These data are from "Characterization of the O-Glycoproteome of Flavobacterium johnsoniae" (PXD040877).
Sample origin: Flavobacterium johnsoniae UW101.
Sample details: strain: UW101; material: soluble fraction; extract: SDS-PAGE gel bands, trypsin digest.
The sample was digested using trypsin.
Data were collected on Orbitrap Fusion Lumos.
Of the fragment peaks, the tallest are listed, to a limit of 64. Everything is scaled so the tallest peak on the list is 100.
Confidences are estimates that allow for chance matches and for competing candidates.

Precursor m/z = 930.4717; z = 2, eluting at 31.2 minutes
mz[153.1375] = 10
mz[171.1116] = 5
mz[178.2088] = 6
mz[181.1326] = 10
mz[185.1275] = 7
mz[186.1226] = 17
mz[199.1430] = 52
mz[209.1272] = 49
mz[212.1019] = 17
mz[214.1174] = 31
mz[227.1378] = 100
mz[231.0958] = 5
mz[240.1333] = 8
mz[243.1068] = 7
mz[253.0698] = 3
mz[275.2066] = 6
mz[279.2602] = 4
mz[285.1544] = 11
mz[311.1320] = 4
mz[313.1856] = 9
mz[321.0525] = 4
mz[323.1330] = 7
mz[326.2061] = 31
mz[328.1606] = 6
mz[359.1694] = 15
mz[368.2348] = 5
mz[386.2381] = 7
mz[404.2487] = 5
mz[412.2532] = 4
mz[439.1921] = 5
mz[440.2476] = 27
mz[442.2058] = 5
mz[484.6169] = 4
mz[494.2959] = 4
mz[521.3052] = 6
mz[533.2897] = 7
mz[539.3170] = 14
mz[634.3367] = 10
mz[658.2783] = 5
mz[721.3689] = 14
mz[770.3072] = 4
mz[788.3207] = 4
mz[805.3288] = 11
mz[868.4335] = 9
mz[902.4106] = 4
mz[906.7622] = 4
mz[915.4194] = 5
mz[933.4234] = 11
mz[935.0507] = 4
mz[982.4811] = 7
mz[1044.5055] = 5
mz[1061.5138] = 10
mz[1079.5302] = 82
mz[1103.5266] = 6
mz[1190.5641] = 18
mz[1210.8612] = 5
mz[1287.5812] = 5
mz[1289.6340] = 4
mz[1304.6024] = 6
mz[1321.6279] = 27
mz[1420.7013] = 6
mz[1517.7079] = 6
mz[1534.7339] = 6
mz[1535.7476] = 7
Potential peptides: {"[Acetyl]-LAVNVNQPNFSTEEKK": "probable, 90%"}
Calculated monoisotopic mass: 1858.9425 Da; Mass error: -7.3 ppm; Share of listed intensity explained: 80%; Backbone bonds with an ion: 12 of 15; Protein: oxoglutarate dehydrogenase (succinyl-transferring) (kgd, A5FKI2); Measured neutral mass: 1858.929 Da; Order not shown by the fragments: L1-A2, N6-Q7
Fragment ions:
| m/z | ion |
|---|---|
| 275.2066 | y2 |
| 404.2487 | y3 |
| 533.2897 | y4 |
| 634.3367 | y5 |
| 721.3689 | y6 |
| 868.4335 | y7 |
| 982.4811 | y8 |
| 1079.5302 | y9 |
| 1321.6279 | y11 |
| 1420.7013 | y12 |
| 1534.7339 | y13 |
| 227.1378 | b2 |
| 326.2061 | b3 |
| 440.2476 | b4 |
| 539.3170 | b5 |
| 386.2381 | y3-H2O |
| 1061.5138 | y9-H2O |
| 1190.5641 | y10-NH3 |
| 1304.6024 | y11-NH3 |
| 1517.7079 | y13-NH3 |
| 209.1272 | b2-H2O |
| 521.3052 | b5-H2O |
| 199.1430 | a2 |
| 412.2532 | a4 |
| 171.1116 | internal-AV |
| 186.1226 | internal-VN-CO |
| 212.1019 | internal-PN |
| 214.1174 | internal-VN |
| 231.0958 | internal-TE |
| 243.1068 | internal-NQ |
| 285.1544 | internal-AVN |
| 313.1856 | internal-VNV |
| 328.1606 | internal-NVN |
| 359.1694 | internal-PNF |
| 1535.7476 | y13 13C |